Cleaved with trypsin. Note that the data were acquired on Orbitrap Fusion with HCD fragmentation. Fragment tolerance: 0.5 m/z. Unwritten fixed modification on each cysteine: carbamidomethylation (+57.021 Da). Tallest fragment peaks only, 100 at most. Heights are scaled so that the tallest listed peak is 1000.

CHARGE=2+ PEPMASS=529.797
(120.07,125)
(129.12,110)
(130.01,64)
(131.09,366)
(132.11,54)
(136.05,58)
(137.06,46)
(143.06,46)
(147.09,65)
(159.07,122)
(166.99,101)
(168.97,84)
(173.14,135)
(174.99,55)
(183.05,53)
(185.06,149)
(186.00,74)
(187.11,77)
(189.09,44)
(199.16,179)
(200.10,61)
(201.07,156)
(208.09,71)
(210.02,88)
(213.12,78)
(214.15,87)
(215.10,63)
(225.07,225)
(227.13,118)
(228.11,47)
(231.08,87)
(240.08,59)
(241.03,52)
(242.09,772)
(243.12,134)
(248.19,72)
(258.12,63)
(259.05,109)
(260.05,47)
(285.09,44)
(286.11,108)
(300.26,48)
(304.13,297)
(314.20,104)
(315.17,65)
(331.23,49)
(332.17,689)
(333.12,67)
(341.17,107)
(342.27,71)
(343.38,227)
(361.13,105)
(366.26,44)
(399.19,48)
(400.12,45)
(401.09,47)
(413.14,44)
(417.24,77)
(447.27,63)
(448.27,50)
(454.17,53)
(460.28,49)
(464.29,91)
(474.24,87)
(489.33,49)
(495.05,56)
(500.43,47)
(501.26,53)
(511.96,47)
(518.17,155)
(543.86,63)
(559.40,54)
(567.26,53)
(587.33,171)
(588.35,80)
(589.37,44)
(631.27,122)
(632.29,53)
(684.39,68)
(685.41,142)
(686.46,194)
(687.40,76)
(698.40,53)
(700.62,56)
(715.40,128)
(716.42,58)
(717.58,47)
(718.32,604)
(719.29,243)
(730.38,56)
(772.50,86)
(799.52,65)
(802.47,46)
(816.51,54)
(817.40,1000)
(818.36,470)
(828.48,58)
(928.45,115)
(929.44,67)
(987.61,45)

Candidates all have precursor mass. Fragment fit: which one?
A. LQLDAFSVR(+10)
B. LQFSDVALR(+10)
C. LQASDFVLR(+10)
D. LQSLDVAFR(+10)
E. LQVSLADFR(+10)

Option E, LQVSLADFR(+10). Matches among the b and y ions: 6 for A, 3 for B, 5 for C, 5 for D and 10 for E.

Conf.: 0.99
Peak identities: 817.40: y7 | 242.09: b2 | 332.17: y2 | 718.32: y6 | 818.36: y7 isotope | 719.29: y6 isotope | 225.07: b2-NH3 | 518.17: y4 | 185.06: y1 | 120.07: imm F | 631.27: y5 | 928.45: y8-NH3 | 341.17: b3 | 314.20: y2-H2O | 166.99: y1-H2O | 214.15: a2 | 929.44: y8-NH3 isotope | 447.27: y3 | 632.29: y5 isotope | 501.26: y4-NH3